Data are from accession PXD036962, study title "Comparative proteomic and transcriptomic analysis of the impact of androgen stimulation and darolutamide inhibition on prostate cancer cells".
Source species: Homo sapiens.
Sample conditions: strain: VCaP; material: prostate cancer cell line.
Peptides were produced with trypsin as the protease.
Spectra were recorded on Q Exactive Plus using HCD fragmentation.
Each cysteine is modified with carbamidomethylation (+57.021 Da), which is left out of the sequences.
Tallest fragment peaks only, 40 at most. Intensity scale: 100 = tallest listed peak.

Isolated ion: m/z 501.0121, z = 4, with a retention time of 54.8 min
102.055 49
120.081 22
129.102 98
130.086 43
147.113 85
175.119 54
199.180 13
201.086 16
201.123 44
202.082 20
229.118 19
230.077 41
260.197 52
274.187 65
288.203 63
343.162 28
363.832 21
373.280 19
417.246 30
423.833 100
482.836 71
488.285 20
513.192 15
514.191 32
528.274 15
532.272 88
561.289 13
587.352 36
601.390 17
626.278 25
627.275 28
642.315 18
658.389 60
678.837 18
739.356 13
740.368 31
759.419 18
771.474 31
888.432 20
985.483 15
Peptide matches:
#1 LREENETLKNEIDELR - 0.99
Formula: C83H141N25O32; Matched intensity: 25%; Cleavages seen: 9 of 15; Species: Homo sapiens; Measured neutral mass: 2000.019 Da
Peak identities:
y1	175.119
y2	288.203
y3	417.246
y4	532.272
y7	888.432
b4	528.274
b5	642.315
b8	985.483
b11 2+	678.837
imm(E)	102.055